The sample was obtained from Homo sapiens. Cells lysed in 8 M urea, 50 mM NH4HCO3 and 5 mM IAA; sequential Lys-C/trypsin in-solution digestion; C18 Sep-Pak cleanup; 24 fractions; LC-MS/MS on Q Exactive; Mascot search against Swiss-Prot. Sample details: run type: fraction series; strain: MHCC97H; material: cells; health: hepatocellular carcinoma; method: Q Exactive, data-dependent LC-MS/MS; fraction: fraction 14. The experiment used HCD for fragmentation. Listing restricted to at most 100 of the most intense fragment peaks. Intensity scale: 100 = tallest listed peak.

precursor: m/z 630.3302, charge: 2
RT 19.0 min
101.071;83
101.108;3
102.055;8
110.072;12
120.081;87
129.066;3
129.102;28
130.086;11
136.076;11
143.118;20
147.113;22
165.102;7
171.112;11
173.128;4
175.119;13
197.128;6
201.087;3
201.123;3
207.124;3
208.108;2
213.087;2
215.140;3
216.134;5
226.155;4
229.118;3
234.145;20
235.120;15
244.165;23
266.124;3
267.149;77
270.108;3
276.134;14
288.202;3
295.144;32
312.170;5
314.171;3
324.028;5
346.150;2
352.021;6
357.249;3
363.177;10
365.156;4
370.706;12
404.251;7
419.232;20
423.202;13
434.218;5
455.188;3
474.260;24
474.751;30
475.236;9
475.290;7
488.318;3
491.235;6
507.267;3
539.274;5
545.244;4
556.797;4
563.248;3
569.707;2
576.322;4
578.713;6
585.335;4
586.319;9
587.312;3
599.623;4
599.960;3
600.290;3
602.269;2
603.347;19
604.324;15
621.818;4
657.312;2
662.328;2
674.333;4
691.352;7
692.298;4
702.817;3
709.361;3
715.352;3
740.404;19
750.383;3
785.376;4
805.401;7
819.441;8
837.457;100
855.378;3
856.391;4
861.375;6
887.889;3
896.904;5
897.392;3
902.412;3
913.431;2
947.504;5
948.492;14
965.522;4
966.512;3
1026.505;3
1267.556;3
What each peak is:
147.113  y1
234.145  y2
404.251  y4
475.290  y5
603.347  y6
740.404  y7
370.706  y7++
837.457  y8
419.232  y8++
965.522  y9
556.797  y10++
295.144  b2
423.202  b3
657.312  b5
785.376  b6
913.431  b8
1026.505  b9
129.102  y1-H2O
130.086  y1-NH3
216.134  y2-H2O
585.335  y6-H2O
586.319  y6-NH3
819.441  y8-H2O
947.504  y9-H2O
948.492  y9-NH3
474.260  y9-H2O++
474.751  y9-NH3++
267.149  a2
621.818  precursor-NH3++
129.066  internal AG
143.118  internal GL-CO
171.112  internal GL
173.128  internal LS-CO
201.123  internal LS
207.124  internal PH-CO
235.120  internal PH
266.124  internal HQ
276.134  internal FQ
363.177  internal QPH
434.218  internal PHQA
491.235  internal QPHQ
604.324  internal PHQAGL
101.071  imm Q
101.108  imm K
110.072  imm H
120.081  imm F
What it could be:
1. FFQPHQAGLSK (confident)
Chemical formula: C59H86N16O15
Precursor error: -0.0 ppm
Cleavages seen: 10 of 10
Species: Homo sapiens
Order taken from the database: none